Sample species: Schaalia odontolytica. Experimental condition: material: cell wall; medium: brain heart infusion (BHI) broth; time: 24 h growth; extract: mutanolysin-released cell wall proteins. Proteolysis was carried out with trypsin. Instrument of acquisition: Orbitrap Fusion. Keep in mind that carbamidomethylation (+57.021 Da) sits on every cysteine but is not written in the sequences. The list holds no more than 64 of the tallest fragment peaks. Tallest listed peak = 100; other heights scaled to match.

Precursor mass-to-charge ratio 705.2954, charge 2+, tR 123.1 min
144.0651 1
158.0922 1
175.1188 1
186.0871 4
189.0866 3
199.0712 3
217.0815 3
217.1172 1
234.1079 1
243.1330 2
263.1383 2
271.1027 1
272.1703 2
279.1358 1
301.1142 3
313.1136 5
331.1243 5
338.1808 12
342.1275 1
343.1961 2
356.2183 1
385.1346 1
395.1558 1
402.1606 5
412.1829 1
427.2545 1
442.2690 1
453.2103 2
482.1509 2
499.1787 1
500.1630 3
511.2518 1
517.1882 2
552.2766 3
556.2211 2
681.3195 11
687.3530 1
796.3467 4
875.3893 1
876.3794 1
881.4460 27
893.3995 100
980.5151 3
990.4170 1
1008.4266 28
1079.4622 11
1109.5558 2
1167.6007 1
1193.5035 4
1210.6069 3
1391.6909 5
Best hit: DTNADPDEVDYR
Assignment confidence: 99%
Mods: none; Formula: C57H84N16O26; Theoretical neutral mass: 1408.5743 Da; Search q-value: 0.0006; Protein's organism: Schaalia odontolytica; Neutral mass: 1408.576 Da; Cleavage: one end was not made by the enzyme
Labelled peaks: 158.09 y1-NH3 | 175.12 y1 | 186.09 int(NA) | 189.09 a2 | 199.07 b2-H2O | 217.08 b2 | 301.11 int(NAD) | 313.11 b3-H2O | 331.12 b3 | 338.18 y2 | 342.13 int(PDE) | 385.13 b4-NH3 | 402.16 b4 | 453.21 y3 | 499.18 b5-H2O | 500.16 b5-NH3 | 517.19 b5 | 552.28 y4 | 556.22 int(PDEVD) | 681.32 y5 | 796.35 y6 | 875.39 y7-H2O | 876.38 y7-NH3 | 893.40 y7 | 990.42 y8-H2O | 1008.43 y8 | 1079.46 y9 | 1193.50 y10